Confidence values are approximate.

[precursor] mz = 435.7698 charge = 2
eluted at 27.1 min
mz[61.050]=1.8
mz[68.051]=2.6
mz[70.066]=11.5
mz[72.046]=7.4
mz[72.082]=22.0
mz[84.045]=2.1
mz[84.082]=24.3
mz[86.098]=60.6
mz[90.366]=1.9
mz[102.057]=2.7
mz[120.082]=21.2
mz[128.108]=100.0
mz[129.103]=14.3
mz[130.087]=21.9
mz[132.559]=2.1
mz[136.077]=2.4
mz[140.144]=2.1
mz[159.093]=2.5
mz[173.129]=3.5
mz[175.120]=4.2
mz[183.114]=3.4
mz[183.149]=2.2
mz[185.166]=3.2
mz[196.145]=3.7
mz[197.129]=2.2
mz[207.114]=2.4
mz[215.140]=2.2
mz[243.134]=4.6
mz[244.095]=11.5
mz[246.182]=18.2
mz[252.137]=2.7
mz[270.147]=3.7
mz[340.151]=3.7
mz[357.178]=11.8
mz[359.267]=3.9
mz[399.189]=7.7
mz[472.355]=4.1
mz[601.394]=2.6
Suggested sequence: (+26)-GISDLVLK (tentative)
Assigned peaks:
Imm-V	72.082
b1	84.045
Imm-K-17	84.082
Imm-L/I	86.098
y1-18	129.103
y1-17	130.087
b2	197.129
y3	359.267
b4	399.189
y4	472.355

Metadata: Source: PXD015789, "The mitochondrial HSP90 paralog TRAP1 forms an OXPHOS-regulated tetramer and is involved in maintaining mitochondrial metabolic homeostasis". Sample organism: Homo sapiens. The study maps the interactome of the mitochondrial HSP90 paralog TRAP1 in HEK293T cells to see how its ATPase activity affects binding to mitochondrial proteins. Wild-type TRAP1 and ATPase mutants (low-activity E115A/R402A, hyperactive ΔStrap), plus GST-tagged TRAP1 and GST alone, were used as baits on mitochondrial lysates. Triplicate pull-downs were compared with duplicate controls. HEK293T cells transfected with TRAP1 constructs; mitochondrial lysate immunoprecipitation; SDS-PAGE (4-12%), in-gel trypsin digestion of two fractions; nanoLC (UltiMate 3000, PicoFrit, 3-36% acetonitrile gradient) on Q Exactive. Sample details: strain: HEK293T; material: mitochondrial lysate pull-down; treatment: bait: TRAP1 wild type. Protease: trypsin. Instrument: Q Exactive, HCD.